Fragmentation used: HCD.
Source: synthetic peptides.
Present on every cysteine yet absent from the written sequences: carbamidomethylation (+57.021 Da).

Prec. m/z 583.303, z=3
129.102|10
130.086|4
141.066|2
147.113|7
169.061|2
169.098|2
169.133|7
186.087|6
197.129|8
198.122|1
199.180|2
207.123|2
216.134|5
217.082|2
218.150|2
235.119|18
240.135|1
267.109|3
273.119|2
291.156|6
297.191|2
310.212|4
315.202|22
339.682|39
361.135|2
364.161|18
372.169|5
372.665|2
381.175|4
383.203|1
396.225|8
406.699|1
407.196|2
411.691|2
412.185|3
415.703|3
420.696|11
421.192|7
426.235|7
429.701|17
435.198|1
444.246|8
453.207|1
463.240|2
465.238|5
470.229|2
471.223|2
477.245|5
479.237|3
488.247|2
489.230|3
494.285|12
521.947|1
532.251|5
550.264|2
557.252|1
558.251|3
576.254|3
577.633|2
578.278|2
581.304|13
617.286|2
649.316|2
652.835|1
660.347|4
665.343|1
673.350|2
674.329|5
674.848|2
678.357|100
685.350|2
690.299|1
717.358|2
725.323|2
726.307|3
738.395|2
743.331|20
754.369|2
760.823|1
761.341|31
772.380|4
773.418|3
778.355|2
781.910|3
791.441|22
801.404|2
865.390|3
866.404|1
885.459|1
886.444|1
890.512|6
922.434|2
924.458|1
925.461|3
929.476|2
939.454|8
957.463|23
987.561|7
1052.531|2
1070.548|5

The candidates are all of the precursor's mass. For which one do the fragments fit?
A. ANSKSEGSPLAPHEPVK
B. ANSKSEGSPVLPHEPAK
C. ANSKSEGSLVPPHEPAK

Which one? B, ANSKSEGSPVLPHEPAK. b and y ions matched: 14 for A, 28 for B and 22 for C.

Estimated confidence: 0.99
Labelled peaks: y1-H2O+ 129.10, y1-NH3+ 130.09, y1+ 147.11, b2-NH3+ 169.06, int(PA) 169.10, int(PV-CO) 169.13, b2+ 186.09, int(PV) 197.13, int(SK-H2O) 198.12, int(PH-CO) 207.12, int(SK) 216.13, int(SE) 217.08, y2+ 218.15, int(PH) 235.12, int(HE) 267.11, b3+ 273.12, y5++ 291.16, y3-H2O+ 297.19, int(PVL) 310.21, y3+ 315.20, y6++ 339.68, int(SEGS) 361.14, int(PHE) 364.16, b8-H2O++ 372.17, b8-NH3++ 372.67, b8++ 381.18, b4-H2O+ 383.20, y7++ 396.23, b9-H2O++ 420.70, b9-NH3++ 421.19, y4-H2O+ 426.24, b9++ 429.70, int(HEPA) 435.20, y4+ 444.25, b5-NH3+ 471.22, int(LPHE) 477.25, b10++ 479.24, b5+ 488.25, y9++ 494.29, int(PHEPA) 532.25, precursor-NH3+++ 577.63, y5+ 581.30, b6+ 617.29, b13++ 652.84, y6-H2O+ 660.35, y13-H2O++ 665.34, y6+ 678.36, b14++ 717.36, y14++ 738.40, b8-H2O+ 743.33, b8+ 761.34, y15++ 781.91, y7+ 791.44, b16++ 801.40, y8+ 890.51, b10-H2O+ 939.45, b10+ 957.46, y9+ 987.56, b11-H2O+ 1052.53, b11+ 1070.55